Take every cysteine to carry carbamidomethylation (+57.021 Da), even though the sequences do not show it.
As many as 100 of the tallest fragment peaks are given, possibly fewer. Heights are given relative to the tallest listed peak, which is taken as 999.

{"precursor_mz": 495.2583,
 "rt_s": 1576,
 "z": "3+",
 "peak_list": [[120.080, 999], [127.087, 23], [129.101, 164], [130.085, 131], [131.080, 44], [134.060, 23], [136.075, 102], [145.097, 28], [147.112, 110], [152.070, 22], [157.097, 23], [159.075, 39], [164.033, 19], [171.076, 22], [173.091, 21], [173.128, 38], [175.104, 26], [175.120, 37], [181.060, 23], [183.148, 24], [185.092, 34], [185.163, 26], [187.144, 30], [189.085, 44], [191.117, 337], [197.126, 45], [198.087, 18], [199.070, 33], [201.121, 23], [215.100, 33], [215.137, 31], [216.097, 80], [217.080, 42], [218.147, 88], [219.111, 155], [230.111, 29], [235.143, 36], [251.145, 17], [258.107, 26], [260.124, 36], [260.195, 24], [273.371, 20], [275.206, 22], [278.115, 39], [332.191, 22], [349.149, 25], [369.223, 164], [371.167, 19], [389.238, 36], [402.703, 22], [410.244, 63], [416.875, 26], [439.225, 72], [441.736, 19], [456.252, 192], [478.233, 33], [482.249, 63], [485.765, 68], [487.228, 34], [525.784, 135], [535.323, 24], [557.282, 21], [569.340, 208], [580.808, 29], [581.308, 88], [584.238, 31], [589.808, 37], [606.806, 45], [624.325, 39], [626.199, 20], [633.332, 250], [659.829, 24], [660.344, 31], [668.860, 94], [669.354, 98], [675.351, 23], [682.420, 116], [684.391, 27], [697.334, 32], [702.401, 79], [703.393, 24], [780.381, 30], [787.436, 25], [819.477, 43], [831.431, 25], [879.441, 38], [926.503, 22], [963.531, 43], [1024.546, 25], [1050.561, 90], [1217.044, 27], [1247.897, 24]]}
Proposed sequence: FASQSGSHLLSPPR
P(correct): 0.99
Alternative assignments: none close
Modifications: none
Calculated mass: 1482.7579 Da
Mass error: -3.3 ppm
Bonds covered: 12 of 13
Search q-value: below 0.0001
Protein match: Mitochondrial sorting homolog (mspn-1, P54815)
Position in protein: 105-118
Organism: Caenorhabditis elegans
Residues whose order the peaks leave open: G6-S7
Ions assigned:
y1 175.120
y3 369.223
y4 456.252
y5 569.340
y6 682.420
y7 819.477
y7^2+ 410.244
y9 963.531
y10 1050.561
y10^2+ 525.784
y11^2+ 589.808
y12^2+ 633.332
y13^2+ 668.860
b2 219.111
b12^2+ 606.806
y4-NH3 439.225
y11-H2O^2+ 580.808
y11-NH3^2+ 581.308
y12-H2O^2+ 624.325
y13-NH3^2+ 660.344
a2 191.117
internal AS-CO 131.080
internal SP-CO 157.097
internal AS 159.075
internal LS-CO 173.128
internal SP 185.092
internal SQ-H2O 198.087
internal LS 201.121
internal SQ 216.097
immonium F 120.080

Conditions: Taxonomy: Caenorhabditis elegans. The sample: material: embryos; treatment: heat stress (26 °C); extract: GFP-Trap immunoprecipitation. The protease here was trypsin. Fragment spectra were generated by HCD and measured on Orbitrap Exploris 480.